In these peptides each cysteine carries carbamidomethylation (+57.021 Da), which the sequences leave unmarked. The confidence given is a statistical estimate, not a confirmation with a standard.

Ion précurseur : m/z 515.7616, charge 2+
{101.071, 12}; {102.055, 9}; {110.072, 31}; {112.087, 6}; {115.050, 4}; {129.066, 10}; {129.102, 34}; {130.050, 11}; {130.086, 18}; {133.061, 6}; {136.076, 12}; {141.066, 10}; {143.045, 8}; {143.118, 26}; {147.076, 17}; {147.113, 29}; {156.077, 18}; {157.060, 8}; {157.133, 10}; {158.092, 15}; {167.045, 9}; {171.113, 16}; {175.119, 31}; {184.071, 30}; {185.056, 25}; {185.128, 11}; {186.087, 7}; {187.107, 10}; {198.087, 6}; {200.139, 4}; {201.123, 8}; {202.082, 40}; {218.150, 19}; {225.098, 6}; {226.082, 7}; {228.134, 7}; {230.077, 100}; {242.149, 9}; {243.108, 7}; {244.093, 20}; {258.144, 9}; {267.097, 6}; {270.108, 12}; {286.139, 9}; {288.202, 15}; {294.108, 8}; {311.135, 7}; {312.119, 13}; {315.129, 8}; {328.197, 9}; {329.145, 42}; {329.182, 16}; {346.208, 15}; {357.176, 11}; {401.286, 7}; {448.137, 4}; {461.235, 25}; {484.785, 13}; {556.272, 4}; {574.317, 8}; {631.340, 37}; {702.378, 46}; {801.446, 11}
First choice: NDVAGIDQAK - very high
PTMs: none
Calculated monoisotopic mass: 1029.5091 Da
Measured neutral mass: 1029.509 Da
Peptide ends: one end was not made by the enzyme
Interpreted peaks:
101.071: imm Q
129.066: int. AG
129.102: y1-18
130.086: y1-17
143.118: int. VA-28
147.113: y1
171.113: int. VA
200.139: y2-18
201.123: y2-17
202.082: a2
218.150: y2
228.134: int. VAG
230.077: b2
242.149: int. AGI
244.093: int. DQ
286.139: int. DVA
311.135: b3-18
312.119: b3-17
315.129: int. DQA
328.197: y3-18
329.145: b3
329.182: y3-17
346.208: y3
357.176: int. IDQ
461.235: y4
574.317: y5
631.340: y6
702.378: y7
801.446: y8

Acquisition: Species: Synechococcus elongatus PCC 7942 = FACHB-805. The proteins underwent trypsin digestion. Data were collected on Q Exactive.